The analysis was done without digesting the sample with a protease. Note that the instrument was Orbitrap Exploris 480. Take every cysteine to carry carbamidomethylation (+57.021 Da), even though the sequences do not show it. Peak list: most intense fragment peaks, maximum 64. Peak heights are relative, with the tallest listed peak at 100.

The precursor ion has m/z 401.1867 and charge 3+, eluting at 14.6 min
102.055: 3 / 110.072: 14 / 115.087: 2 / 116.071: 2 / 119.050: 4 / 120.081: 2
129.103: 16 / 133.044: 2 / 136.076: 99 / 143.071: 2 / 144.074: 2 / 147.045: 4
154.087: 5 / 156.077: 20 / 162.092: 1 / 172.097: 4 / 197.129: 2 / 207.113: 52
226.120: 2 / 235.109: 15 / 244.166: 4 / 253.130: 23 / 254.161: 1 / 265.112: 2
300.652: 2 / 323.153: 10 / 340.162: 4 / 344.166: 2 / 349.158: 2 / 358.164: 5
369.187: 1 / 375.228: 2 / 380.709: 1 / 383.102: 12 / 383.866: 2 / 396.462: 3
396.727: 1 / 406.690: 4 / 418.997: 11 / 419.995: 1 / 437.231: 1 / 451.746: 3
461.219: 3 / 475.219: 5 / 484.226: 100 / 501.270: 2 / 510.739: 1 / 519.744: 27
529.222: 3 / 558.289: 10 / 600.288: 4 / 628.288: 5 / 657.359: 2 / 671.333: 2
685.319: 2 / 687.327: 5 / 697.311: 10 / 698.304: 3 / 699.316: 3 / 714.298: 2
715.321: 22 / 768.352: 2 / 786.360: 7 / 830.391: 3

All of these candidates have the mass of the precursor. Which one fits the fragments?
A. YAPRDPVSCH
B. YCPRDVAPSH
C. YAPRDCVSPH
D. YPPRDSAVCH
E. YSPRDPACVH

Candidate C, YAPRDCVSPH. Totals of matched b and y ions: 5 for A, 3 for B, 7 for C, 2 for D and 3 for E.

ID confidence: 99%
Peak annotations:
y8²⁺	484.226
imm(Y)	136.076
a2	207.113
y9²⁺	519.744
y2	253.130
internal PRDCVS	715.321
y1	156.077
b2	235.109
imm(H)	110.072
y8³⁺	323.153
b8²⁺	475.219
internal PRDCV	628.288
y3	340.162
internal PRDC	529.222
imm(C(cam))	133.044
y9-H2O²⁺	510.739
internal PR	254.161
internal PRD	369.187